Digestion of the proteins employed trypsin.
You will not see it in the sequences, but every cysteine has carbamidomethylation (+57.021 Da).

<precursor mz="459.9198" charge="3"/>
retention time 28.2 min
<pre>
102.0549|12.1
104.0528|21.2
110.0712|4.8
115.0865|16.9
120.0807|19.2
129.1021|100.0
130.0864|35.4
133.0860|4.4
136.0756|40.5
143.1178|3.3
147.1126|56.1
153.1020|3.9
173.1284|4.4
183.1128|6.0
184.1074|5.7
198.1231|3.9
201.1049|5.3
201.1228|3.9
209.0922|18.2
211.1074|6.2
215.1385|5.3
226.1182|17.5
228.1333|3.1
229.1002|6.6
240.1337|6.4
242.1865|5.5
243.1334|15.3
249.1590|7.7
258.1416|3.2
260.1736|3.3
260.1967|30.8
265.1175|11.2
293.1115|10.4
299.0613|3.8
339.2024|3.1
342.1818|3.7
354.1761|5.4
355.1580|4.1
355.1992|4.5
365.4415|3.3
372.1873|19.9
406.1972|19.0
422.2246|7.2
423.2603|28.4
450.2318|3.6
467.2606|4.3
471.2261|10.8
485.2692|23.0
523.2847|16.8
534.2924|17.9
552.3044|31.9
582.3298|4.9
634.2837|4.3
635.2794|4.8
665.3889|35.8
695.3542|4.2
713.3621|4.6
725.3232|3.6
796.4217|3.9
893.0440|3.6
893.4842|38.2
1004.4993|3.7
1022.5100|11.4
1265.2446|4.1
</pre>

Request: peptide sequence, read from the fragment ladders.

A neutral mass of 1376.738 Da follows from the precursor at m/z 459.9198 with charge 3+.

Reading from the C-terminal end, the y series starts at water plus a proton (19.018):
y1 147.1126: +128.0948 = K
y2 260.1967: +113.0841 = L/I
y3 423.2603: +163.0636 = Y
y4 552.3044: +129.0441 = E
y5 665.3889: +113.0845 = L/I
y6 796.4217: +131.0328 = M
y7 893.4842: +97.0625 = P
y8 1022.5100: +129.0258 = E
Delta mass, final y ion to intact peptide (MH+): 355.23 = an unassigned stretch

b-ion series, N-terminus onward, starting at 1.007 (a proton):
b2 228.1333: +227.1260 = a gap (could be A + R, or L/I + N, or Q + V, in either order)
b4 485.2692: +257.1359 = a gap (could be A + W, or E + K, or R + T, in either order)
b5 582.3298: +97.0606 = P
b6 713.3621: +131.0323 = M

From b 228.1333, y 1022.5100 and the neutral mass: 128.11 = K

So far the sequence reads <227.1260>KEPMLEYLK, with masses in place of the unread parts. Read L as L or I.

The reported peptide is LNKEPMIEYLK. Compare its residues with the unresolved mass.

227.1260: LN, 227.127 by calculation
The whole peptide comes to 1376.737 Da, against 1376.738 measured.

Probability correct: 99%
Annotated peaks: Imm-E (102.0549), Imm-M (104.0528), y1-18 (129.1021), y1-17 (130.0864), Imm-Y (136.0756), y1 (147.1126), PM-28 internal (201.1049), b2-17 (211.1074), b2 (228.1333), PM internal (229.1002), KE-18 internal (240.1337), y2-18 (242.1865), b4^2 (243.1334), KE internal (258.1416), y2 (260.1967), EY-28 internal (265.1175), EY internal (293.1115), b3-17 (339.2024), PMI internal (342.1818), NKE-18 internal (354.1761), KEP internal (355.1992), NKE internal (372.1873), IEY internal (406.1972), y10^3 (422.2246), y3 (423.2603), b4-18 (467.2606), EPMI internal (471.2261), b4 (485.2692), y4-18 (534.2924), y4 (552.3044), b5 (582.3298), PMIEY internal (634.2837), y5 (665.3889), b6-18 (695.3542), b6 (713.3621), y6 (796.4217), y7 (893.4842), y8-18 (1004.4993), y8 (1022.5100)